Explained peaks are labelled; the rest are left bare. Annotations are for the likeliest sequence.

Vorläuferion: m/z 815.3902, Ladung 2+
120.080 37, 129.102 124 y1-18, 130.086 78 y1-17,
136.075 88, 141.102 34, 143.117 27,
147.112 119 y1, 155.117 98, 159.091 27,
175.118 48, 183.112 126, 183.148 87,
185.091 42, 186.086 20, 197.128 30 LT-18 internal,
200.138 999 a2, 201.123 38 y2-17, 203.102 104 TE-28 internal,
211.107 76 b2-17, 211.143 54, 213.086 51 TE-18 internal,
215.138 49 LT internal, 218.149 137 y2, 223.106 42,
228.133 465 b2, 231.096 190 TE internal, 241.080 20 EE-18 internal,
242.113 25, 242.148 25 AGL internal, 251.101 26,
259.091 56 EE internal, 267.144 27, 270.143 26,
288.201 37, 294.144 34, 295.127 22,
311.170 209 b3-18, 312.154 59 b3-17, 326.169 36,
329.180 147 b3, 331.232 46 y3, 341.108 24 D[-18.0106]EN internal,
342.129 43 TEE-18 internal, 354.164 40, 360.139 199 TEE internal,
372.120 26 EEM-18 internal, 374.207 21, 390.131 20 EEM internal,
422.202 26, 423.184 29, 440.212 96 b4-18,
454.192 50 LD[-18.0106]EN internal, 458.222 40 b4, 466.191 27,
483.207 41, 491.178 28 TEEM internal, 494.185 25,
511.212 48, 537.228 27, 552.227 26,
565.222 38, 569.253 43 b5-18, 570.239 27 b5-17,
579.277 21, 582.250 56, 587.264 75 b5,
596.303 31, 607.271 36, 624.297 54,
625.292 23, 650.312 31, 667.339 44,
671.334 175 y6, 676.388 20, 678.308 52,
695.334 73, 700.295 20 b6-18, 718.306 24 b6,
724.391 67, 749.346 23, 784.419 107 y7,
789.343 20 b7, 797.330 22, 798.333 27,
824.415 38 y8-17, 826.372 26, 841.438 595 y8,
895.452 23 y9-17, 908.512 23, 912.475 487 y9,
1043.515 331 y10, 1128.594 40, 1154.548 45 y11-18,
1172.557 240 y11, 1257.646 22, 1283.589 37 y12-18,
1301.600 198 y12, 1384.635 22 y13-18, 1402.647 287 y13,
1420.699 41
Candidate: NLTEEMAGLD[-18.0106]ENIAK, 0.70 / NLTEEMAGLDE[-18.0106]NIAK, 0.20
Too few site-determining ions to place the modification firmly.
Observed mass: 1628.766 Da

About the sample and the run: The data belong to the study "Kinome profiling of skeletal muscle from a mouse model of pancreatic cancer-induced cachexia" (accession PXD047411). The analysed material came from Mus musculus. The study examines how pancreatic cancer-induced cachexia changes the active kinome of skeletal muscle. Mice received orthotopic pancreatic cancer cells or a sham surgery. Quadriceps muscle was collected when tumour-bearing mice showed cachexia and was profiled by kinase inhibitor bead enrichment and LC-MS/MS. The sample: strain: C57BL/6J; material: quadriceps muscle; extract: multiplexed kinase inhibitor bead enrichment. Digest: trypsin. Fragmentation was carried out by HCD, with Q Exactive HF as the instrument.